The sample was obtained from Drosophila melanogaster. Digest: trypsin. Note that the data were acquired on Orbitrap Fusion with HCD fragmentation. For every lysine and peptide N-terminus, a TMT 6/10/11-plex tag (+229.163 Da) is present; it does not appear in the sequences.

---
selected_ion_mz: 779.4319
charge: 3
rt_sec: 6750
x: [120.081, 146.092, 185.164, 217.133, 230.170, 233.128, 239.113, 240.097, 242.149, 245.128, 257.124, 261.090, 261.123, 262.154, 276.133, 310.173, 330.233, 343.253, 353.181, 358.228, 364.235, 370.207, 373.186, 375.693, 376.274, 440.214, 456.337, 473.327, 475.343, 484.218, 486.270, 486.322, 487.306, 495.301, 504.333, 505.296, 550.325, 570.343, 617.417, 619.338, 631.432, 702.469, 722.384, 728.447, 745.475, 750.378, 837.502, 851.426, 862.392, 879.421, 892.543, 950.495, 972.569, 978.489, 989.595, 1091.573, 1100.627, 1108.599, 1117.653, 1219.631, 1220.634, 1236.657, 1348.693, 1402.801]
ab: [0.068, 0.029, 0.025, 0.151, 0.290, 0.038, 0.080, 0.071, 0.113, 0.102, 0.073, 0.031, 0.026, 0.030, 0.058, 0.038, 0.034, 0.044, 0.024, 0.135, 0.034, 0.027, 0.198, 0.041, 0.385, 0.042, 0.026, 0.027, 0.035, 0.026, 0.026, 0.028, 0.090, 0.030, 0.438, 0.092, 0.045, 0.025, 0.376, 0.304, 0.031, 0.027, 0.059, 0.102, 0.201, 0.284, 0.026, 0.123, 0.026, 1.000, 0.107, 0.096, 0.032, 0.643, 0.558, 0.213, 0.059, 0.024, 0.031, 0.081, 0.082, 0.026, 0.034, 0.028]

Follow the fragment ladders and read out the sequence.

Neutral precursor mass: 2335.274 Da, from m/z 779.4319 at charge 3+.

The y ladder begins at 19.018 (water plus a proton) and is read from the C-terminus:
y1 376.274: +357.256 = K(+229.16)
y2 504.333: +128.059 = Q
y3 617.417: +113.084 = L/I
y4 745.475: +128.058 = Q
y5 892.543: +147.068 = F
y6 989.595: +97.052 = P
y7 1117.653: +128.058 = Q
From the final y ion to the full peptide (MH+): 1218.63 = a gap that this step does not resolve

The b ions, taken from the N-terminus, build up from a proton (1.007):
b1 358.228: +357.221 = Q with the terminal +229.16
b2 505.296: +147.068 = F
b3 619.338: +114.042 = N
b4 750.378: +131.040 = M
b5 879.421: +129.043 = E
b6 978.489: +99.068 = V
b7 1091.573: +113.084 = L/I
b8 1219.631: +128.058 = Q

Match = QFNMEVIQQPFQLQK, mass (calc.) = 2335.276 Da. The ladders do not distinguish L from I.

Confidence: 99%
Peak identities: imm. F = 120.081, int. PF-CO = 217.133, tag ion = 230.170, int. IQ = 242.149, int. PF = 245.128, int. QQ = 257.124, int. ME = 261.090, int. FQ = 276.133, a(1) = 330.233, b(1) = 358.228, int. IQQ = 370.207, int. QPF = 373.186, y(1) = 376.274, int. PFQL = 486.270, y(2)-H2O = 486.322, y(2)-NH3 = 487.306, y(6)^2+ = 495.301, y(2) = 504.333, b(2) = 505.296, y(3) = 617.417, b(3) = 619.338, a(4) = 722.384, y(4)-NH3 = 728.447, y(4) = 745.475, b(4) = 750.378, a(5) = 851.426, b(5)-NH3 = 862.392, b(5) = 879.421, y(5) = 892.543, a(6) = 950.495, y(6)-NH3 = 972.569, b(6) = 978.489, y(6) = 989.595, b(7) = 1091.573, y(7)-NH3 = 1100.627, y(7) = 1117.653, b(8) = 1219.631, b(8) iso1 = 1220.634